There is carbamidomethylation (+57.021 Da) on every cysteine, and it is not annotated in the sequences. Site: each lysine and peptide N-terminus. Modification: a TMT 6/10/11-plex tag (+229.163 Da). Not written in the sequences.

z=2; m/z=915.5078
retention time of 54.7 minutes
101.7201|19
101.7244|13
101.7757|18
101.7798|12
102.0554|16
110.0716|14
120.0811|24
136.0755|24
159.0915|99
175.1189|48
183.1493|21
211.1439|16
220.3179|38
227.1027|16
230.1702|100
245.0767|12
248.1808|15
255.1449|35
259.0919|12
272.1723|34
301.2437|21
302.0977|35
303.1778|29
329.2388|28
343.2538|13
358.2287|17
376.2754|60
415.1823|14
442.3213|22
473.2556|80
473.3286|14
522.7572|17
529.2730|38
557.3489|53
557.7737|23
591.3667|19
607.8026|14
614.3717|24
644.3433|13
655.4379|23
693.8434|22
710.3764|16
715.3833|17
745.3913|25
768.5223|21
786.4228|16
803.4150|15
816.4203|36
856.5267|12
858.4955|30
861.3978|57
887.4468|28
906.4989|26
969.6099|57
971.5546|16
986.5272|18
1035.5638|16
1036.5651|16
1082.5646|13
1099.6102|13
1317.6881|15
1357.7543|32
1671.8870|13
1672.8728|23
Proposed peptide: GADCLDLSAISLLPR [0.90]
Modified residues: only the fixed ones
Formula: C76[13C]4H137N20[15N]O25S
Theoretical neutral mass: 1828.9920 Da
Intensity explained: 29%
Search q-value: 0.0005
Species: Oceanidesulfovibrio marinus
Measured neutral mass: 1829.001 Da
Order taken from the database: G1-A2, C4-D6, S8-L13
Ions assigned: {"whole tag": 230.1702, "b(3)": 473.2556, "y(9)": 969.6099, "b(6)": 861.3978, "y(1)": 175.1189, "y(2)-17": 255.1449, "y(2)": 272.1723, "y(12)": 1357.7543, "precursor-18(2+)": 906.4989, "b(2)": 358.2287, "y(8)": 856.5267}

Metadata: The biological source of the sample is Oceanidesulfovibrio marinus. Sample conditions: run type: fraction series; strain: CS1; material: cells. Peptides were generated by digestion with trypsin. Data were collected with HCD fragmentation on Q Exactive Plus.